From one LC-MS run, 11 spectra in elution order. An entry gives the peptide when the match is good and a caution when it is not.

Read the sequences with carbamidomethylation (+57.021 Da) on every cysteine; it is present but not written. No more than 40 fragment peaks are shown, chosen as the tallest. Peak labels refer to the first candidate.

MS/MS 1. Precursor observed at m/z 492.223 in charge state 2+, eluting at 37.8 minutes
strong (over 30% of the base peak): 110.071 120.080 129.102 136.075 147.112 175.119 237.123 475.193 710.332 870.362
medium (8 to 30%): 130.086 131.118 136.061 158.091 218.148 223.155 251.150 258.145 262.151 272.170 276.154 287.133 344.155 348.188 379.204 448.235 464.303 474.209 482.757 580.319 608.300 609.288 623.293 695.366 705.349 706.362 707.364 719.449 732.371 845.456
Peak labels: 120.08 -> imm(F) | 129.10 -> y1-H2O | 130.09 -> y1-NH3 | 147.11 -> y1 | 218.15 -> y2 | 623.29 -> y5 | 710.33 -> y6 | 870.36 -> y7
Peptide: ICSFEEAK - high, 85% or other - very low, 15%
PTMs: only the fixed ones
Likely interfering peptide: HLEDIVEK (2+, m/z 491.76): 251.15 -> b2 | 276.15 -> y2 | 608.30 -> b5 | 707.36 -> b6 | 732.37 -> y6 | 845.46 -> y7

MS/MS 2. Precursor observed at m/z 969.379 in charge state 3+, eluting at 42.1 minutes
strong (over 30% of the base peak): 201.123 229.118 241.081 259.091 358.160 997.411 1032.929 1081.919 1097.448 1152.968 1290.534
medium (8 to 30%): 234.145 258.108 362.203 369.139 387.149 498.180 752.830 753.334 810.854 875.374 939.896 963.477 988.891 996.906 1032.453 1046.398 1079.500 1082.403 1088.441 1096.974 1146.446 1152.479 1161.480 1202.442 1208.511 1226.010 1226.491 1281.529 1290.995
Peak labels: nothing assigned
Peptide: none found

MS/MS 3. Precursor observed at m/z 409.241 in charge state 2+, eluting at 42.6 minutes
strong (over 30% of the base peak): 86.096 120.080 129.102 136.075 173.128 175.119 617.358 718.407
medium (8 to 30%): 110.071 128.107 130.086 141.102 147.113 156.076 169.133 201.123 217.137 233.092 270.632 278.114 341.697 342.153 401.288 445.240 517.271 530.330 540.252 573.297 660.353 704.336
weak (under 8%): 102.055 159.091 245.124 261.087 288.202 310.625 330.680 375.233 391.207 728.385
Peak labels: 86.10 -> imm(L/I) | 102.06 -> imm(E) | 173.13 -> a2 | 175.12 -> y1 | 201.12 -> b2 | 288.20 -> y2 | 401.29 -> y3 | 530.33 -> y4 | 617.36 -> y5 | 718.41 -> y6
Peptide: VTSELLR - high, 95%
PTMs: none

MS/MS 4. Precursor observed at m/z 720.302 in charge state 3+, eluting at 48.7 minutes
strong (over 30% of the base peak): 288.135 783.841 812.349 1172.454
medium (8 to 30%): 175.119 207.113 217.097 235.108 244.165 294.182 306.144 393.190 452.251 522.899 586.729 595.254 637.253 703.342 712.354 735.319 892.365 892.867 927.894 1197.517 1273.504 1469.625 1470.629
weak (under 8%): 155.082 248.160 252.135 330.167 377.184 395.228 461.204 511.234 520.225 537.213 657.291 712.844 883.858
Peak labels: nothing assigned
Peptide: unidentified

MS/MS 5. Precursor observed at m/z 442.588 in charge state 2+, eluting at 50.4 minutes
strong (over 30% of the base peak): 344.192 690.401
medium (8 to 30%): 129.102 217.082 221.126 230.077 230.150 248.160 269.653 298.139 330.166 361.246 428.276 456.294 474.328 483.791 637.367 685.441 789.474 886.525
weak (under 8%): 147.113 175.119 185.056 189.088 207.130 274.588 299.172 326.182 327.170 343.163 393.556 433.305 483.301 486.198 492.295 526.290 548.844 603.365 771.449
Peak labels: nothing assigned
Peptide: unknown

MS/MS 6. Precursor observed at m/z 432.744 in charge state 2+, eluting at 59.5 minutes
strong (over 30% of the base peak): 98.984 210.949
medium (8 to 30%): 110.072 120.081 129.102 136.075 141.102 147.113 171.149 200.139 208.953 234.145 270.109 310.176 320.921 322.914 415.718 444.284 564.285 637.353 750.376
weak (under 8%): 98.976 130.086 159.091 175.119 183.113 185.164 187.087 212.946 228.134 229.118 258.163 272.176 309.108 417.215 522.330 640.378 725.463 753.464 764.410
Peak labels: 129.10 -> y1-H2O | 130.09 -> y1-NH3 | 136.08 -> imm(Y) | 147.11 -> y1 | 200.14 -> a2 | 228.13 -> b2 | 310.18 -> y2 | 522.33 -> y4 | 637.35 -> y5
Peptide: NIDLVYK - low, 60% or other - low, 40%

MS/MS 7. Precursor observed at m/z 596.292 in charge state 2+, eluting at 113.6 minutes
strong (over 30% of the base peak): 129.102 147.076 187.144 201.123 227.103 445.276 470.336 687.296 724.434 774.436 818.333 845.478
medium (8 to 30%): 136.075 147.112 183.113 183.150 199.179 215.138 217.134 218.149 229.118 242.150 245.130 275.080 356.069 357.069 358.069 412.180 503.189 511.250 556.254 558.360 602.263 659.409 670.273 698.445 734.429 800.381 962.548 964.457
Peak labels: nothing assigned
Peptide: unidentified
Seems to contain ions of: DLNCVPEIADTLGAVAK (3+, m/z 595.97): 147.11 -> y1 | 218.15 -> y2 | 229.12 -> b2 | 445.28 -> y5 | 503.19 -> b4 | 558.36 -> y6 | 602.26 -> b5 | 659.41 -> y7 | 774.44 -> y8 | 845.48 -> y9

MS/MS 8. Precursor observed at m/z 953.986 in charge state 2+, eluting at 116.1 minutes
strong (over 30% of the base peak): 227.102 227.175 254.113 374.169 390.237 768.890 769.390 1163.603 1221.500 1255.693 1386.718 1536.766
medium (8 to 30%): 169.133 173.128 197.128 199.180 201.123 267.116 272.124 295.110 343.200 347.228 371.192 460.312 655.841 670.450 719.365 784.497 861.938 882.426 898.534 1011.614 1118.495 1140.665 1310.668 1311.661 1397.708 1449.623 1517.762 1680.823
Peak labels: nothing assigned
Peptide: unknown

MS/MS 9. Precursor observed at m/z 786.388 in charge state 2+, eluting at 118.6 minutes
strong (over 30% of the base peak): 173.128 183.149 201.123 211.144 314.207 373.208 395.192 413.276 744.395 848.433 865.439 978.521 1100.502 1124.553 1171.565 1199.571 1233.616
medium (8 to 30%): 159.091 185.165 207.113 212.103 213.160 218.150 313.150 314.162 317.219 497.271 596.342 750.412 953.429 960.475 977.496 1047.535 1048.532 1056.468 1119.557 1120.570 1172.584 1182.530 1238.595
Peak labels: nothing assigned
Peptide: no reliable match
Seems to contain ions of: SLLVIPNTLAVNAAQDSTDLVAK (3+, m/z 785.10): 201.12 -> b2 | 218.15 -> y2 | 314.21 -> b3 | 317.22 -> y3 | 413.28 -> b4 | 848.43 -> y8 | 1047.54 -> y10

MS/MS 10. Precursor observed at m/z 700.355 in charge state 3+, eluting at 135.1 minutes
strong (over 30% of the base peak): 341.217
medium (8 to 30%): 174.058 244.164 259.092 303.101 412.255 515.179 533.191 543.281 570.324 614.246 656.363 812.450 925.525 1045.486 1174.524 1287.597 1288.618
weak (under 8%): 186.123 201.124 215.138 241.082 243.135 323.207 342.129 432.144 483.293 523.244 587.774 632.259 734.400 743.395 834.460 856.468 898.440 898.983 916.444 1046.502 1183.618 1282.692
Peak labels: nothing assigned
Peptide: unidentified

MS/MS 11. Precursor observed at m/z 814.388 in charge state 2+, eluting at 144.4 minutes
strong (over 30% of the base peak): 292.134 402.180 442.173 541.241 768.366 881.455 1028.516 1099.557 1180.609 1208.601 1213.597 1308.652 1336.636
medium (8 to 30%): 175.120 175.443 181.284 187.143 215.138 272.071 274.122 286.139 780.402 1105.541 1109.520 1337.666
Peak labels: nothing assigned
Peptide: no reliable match

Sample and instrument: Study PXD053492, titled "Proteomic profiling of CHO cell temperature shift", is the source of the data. The biological material was derived from Cricetulus griseus. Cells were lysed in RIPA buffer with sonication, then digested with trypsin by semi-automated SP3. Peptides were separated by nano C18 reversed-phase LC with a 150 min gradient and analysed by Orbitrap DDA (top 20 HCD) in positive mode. Cleaved with trypsin. For these measurements the instrument was Orbitrap Eclipse and fragmentation was done by HCD.